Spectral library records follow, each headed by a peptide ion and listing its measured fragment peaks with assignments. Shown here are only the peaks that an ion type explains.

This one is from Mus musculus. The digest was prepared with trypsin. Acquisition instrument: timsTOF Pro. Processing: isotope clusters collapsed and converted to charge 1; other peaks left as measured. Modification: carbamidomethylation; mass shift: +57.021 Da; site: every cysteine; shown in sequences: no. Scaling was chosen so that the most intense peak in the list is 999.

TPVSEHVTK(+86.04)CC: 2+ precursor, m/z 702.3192
mz 339.079, intensity 43, annotation y(2)
mz 533.286, intensity 11, annotation b(9)++
mz 553.209, intensity 26, annotation y(3)
mz 654.256, intensity 22, annotation y(4)
mz 750.377, intensity 30, annotation b(7)
mz 851.422, intensity 40, annotation b(8)
mz 1065.555, intensity 57, annotation b(9)
mz 1106.457, intensity 17, annotation y(8)
mz 1197.593, intensity 38, annotation a(10)
mz 1225.589, intensity 50, annotation b(10)
mz 1403.631, intensity 999, annotation parent
Estimated confidence: fairly confident